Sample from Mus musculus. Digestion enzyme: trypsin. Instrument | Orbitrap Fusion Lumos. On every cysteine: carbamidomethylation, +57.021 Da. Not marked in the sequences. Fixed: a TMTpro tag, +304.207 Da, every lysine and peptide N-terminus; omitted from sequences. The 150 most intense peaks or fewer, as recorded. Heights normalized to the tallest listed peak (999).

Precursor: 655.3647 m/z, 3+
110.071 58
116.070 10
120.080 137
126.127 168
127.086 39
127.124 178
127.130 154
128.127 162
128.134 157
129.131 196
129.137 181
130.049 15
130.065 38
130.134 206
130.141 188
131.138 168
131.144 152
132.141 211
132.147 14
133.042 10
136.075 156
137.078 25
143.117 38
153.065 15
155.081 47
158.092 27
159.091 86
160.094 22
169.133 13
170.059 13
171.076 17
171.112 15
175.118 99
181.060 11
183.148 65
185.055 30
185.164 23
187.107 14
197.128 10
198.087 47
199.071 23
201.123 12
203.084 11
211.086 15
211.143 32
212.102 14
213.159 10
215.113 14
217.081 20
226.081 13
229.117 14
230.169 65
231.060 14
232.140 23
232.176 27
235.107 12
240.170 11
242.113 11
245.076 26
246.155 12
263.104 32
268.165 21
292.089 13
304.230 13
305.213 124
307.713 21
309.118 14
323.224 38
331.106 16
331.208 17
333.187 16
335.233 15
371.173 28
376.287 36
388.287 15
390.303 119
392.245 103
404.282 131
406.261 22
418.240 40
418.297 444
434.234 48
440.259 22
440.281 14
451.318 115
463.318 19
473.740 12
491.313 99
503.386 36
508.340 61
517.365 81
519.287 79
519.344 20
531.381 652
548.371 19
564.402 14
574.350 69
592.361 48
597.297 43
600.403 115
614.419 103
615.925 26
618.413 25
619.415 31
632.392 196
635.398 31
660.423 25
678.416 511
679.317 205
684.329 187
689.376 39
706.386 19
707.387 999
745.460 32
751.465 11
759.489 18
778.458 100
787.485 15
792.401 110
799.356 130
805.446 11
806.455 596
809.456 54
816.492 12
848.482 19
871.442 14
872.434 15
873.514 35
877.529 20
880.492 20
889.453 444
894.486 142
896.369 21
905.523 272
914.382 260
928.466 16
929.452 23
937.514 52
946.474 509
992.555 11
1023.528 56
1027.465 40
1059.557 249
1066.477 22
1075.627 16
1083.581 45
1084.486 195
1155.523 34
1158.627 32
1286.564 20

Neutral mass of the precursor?
Multiplying (m/z − 1.00728) by 3 gives a neutral mass of 1963.072 Da.

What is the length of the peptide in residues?
It contains 16 residues.

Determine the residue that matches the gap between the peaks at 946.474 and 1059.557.
The peaks are 113.083 apart, matching leucine or isoleucine (L/I) with residue mass 113.084.

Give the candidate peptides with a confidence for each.
SVTDVVIGPLCTSVGR
How sure: very strong
Other candidates: none in contention

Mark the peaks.
126.127 (tag reporter) | 127.086 (int. GP-28) | 127.124 (tag reporter) | 127.130 (tag reporter) | 128.127 (tag reporter) | 128.134 (tag reporter) | 129.131 (tag reporter) | 129.137 (tag reporter) | 130.134 (tag reporter) | 130.141 (tag reporter) | 131.138 (tag reporter) | 131.144 (tag reporter) | 132.141 (tag reporter) | 132.147 (tag reporter) | 133.042 (C(cam) immonium) | 143.117 (int. IG-28) | 155.081 (int. GP) | 158.092 (y1-17) | 171.112 (int. IG) | 175.118 (y1) | 183.148 (int. PL-28) | 185.164 (int. VI-28) | 187.107 (int. SV) | 199.071 (int. TD-18) | 201.123 (int. VT) | 211.143 (int. PL) | 213.159 (int. VI) | 215.113 (y2-17) | 217.081 (int. TD) | 232.140 (y2) | 268.165 (int. IGP) | 305.213 (cleaved tag) | 331.208 (y3) | 371.173 (int. PLC) | 392.245 (b1) | 418.240 (y4) | 463.318 (a2) | 473.740 (y9^2+) | 491.313 (b2) | 519.287 (y5) | 574.350 (b3-18) | 592.361 (b3) | 679.317 (y6) | 689.376 (b4-18) | 707.387 (b4) | 778.458 (a5) | 792.401 (y7) | 806.455 (b5) | 871.442 (y8-18) | 872.434 (y8-17) | 877.529 (a6) | 889.453 (y8) | 905.523 (b6) | 928.466 (y9-18) | 929.452 (y9-17) | 946.474 (y9) | 1059.557 (y10) | 1075.627 (b8) | 1158.627 (y11)

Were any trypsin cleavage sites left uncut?
Zero missed sites.